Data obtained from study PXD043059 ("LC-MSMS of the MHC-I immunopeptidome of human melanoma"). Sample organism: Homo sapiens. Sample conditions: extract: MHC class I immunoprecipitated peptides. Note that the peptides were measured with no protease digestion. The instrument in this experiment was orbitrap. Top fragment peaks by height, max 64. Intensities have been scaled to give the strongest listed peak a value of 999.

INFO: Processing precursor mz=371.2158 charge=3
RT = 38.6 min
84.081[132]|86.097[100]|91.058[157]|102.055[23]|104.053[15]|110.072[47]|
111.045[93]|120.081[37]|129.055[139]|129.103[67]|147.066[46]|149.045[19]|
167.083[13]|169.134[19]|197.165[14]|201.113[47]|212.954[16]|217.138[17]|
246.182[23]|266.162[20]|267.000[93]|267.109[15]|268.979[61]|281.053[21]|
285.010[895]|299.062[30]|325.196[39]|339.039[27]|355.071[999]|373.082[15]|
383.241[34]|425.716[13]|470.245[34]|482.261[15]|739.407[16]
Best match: KLMNLEHKV [90%]
Modified residues: none; Protein match: Chromodomain-helicase-DNA-binding protein 9 (CHD9, Q3L8U1); Protein positions: 1014-1022; Organism: Homo sapiens; Neutral mass: 1110.626 Da
Peak identities:
ion	m/z
Imm-K-NH3	84.081
Imm-L/I	86.097
Imm-E	102.055
Imm-M	104.053
Imm-H	110.072
y2	246.182
y3	383.241
b4-NH3	470.245
y6	739.407